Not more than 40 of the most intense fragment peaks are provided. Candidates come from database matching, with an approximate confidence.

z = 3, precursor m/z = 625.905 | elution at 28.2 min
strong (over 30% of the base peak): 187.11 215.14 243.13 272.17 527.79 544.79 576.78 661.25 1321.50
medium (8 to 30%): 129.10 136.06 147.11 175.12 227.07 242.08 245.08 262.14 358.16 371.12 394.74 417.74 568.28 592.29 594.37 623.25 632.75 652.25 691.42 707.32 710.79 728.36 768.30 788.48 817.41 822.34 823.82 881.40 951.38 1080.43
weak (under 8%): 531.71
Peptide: (pyro)-QDPGDNWEEGGGGGGGM(ox)EK, good
PTMs: cyclisation to pyroglutamate on the N-terminus and oxidation on M17; Matched intensity: 15%; Bond coverage: 5 of 18; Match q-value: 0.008; From protein: Protein CDV3 homolog (CDV3, Q9UKY7); Residues: 118-136; Neutral mass: 1874.693 Da
Fragment assignments:
129.10  y1-H2O
147.11  y1
227.07  b2
531.71  y12-H2O²⁺
768.30  y16-NH3²⁺
822.34  y10
951.38  y11
1080.43  y12

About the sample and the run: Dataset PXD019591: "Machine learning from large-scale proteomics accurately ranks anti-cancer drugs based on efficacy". Organism of origin: Homo sapiens. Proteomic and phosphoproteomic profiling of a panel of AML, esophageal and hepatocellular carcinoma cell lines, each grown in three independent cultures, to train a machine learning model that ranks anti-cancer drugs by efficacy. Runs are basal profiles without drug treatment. Recorded for this sample: material: cancer cell line. Proteins were subjected to digestion with trypsin. Which instrument? Q Exactive Plus.